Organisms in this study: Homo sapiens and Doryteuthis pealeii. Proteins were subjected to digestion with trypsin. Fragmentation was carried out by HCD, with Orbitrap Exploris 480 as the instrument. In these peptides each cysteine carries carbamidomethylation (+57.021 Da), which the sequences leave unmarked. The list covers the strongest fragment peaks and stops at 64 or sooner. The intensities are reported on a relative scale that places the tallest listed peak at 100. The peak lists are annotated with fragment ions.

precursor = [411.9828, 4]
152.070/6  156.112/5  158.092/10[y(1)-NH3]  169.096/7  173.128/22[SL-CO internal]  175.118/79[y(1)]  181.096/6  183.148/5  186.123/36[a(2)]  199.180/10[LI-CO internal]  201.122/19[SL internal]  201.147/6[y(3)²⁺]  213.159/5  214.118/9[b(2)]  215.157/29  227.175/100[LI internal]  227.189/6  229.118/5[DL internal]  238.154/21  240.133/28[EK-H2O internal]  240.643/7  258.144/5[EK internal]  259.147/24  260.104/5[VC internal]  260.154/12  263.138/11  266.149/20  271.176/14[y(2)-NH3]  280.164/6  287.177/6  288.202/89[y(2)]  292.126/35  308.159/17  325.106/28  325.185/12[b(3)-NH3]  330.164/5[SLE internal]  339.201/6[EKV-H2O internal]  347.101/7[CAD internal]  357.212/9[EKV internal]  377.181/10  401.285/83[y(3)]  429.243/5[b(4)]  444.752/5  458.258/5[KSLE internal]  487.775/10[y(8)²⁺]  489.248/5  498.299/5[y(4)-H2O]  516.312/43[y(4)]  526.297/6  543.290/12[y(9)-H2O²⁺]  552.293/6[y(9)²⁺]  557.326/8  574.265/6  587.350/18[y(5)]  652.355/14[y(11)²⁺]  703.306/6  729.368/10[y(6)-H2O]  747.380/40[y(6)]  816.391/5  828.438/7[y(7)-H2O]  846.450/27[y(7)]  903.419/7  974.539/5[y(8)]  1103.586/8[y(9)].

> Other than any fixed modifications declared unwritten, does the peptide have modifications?
No modifications to list.

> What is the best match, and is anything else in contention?
NVKSLEKVCADLIR (0.99)

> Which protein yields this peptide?
Small ribosomal subunit protein uS10 (RPS20, P60866, Homo sapiens), residues 28 to 41.

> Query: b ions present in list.
b2 and b4.

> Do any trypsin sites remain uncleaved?
The peptide has 2, after K3 and K7.

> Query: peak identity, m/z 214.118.
Identity of m/z 214.118: b(2) - the first 2 residues (NV), charge 1+.